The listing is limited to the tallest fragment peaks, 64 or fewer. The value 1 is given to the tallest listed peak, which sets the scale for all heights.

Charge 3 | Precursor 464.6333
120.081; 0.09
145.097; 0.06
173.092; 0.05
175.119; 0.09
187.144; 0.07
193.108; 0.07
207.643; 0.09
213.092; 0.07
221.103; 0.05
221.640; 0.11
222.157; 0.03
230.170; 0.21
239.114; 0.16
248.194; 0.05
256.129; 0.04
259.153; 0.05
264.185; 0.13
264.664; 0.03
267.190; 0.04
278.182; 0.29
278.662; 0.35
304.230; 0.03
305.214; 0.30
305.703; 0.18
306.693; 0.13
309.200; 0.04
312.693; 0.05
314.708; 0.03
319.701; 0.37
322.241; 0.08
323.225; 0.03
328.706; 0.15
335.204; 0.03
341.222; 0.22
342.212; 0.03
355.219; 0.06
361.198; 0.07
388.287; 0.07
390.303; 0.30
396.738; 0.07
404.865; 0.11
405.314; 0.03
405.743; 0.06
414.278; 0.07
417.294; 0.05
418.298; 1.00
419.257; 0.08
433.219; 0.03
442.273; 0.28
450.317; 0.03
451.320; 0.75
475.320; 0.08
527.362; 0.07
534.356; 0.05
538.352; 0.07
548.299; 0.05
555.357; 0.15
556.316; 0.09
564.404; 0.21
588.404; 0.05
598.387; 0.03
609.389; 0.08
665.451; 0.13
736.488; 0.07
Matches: {"[TMTpro]-LHTATLK[TMTpro]": "very strong"}
Mods: a TMTpro tag on the N-terminus and a TMTpro tag on K7
Precursor error: -0.9 ppm
Cleavages seen: 6 of 6
Stretches of unproven order: none
Peak identities: internal TA-CO at 145.097, internal TA at 173.092, internal HT-H2O at 221.103, internal HT at 239.114, b(2)^2+ at 278.182, cleaved tag at 305.214, b(3)-H2O^2+ at 319.701, b(3)^2+ at 328.706, b(4)-H2O^2+ at 355.219, a(1) at 390.303, b(5)-H2O^2+ at 405.743, b(1) at 418.298, y(1) at 451.320, a(2) at 527.362, b(2) at 555.357, y(2) at 564.404, y(3) at 665.451, y(4) at 736.488

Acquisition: The sample derives from Rattus norvegicus. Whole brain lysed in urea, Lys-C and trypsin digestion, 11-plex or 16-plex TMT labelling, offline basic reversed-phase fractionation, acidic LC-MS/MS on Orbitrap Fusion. Peptides were generated by digestion with trypsin. Acquired on Orbitrap Fusion with HCD.